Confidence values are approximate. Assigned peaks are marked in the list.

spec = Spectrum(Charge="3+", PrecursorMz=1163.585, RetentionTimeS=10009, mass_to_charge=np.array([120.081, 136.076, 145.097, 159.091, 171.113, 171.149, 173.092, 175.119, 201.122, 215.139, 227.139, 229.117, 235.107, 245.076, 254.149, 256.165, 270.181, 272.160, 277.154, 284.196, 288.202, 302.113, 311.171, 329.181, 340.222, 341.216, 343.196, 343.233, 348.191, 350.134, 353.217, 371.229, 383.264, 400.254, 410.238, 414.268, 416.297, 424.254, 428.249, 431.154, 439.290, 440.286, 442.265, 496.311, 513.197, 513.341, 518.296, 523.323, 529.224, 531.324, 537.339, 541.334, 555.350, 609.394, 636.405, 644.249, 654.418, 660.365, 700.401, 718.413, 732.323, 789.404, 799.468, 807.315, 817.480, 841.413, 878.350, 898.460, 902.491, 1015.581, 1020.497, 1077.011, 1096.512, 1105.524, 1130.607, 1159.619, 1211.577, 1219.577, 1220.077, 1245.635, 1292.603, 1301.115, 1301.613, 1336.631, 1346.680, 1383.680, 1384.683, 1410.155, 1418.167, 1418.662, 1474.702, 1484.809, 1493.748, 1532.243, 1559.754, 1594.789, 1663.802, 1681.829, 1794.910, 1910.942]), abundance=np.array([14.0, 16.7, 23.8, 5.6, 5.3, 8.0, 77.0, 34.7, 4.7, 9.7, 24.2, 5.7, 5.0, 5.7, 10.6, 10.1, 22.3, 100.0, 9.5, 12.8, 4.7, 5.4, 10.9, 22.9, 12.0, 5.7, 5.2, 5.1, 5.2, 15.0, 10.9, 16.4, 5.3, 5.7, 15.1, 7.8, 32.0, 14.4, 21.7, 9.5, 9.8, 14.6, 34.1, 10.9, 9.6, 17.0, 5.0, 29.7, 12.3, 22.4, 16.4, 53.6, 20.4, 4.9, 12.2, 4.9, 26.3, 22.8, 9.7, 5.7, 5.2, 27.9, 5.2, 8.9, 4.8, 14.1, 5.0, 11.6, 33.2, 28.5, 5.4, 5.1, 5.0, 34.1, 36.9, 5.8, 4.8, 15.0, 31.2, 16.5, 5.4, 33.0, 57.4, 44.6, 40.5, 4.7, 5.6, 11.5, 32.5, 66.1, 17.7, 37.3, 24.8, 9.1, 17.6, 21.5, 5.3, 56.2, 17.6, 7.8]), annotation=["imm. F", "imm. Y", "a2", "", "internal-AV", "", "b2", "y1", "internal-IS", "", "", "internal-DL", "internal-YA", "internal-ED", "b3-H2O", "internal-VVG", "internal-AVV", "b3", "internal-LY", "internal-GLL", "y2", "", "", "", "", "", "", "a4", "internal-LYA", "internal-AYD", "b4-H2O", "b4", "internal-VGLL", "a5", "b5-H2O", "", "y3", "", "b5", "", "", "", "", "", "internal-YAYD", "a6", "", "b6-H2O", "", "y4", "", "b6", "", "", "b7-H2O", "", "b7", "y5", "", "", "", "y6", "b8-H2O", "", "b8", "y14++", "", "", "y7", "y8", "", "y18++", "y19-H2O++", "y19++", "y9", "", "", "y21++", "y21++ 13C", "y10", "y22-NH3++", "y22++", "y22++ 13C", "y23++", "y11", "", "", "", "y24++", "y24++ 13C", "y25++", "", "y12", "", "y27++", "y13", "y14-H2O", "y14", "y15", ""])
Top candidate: TAVVGLLYAYDLGNEDISTFTDDILEEDKIR
Probability: 99%
Lower-ranked matches: none
Formula: C155H242N36O55; Calculated mass: 3487.7246 Da; Bonds covered: 26 of 30; Observed mass: 3487.733 Da

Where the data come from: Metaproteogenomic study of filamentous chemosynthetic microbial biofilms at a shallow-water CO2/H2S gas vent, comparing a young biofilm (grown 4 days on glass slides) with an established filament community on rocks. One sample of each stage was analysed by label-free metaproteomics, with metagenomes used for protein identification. Sample details: organism: microbial mat metagenome (Epsilon- and Gammaproteobacteria); material: filamentous microbial biofilm; setting: shallow-water marine gas vent, about 3 m depth; extract: total protein, Laemmli buffer and urea, in-gel trypsin digest; method: label-free nanoLC-MS/MS, C18, Q Exactive HF, data-dependent acquisition. Peptides were produced with trypsin as the protease.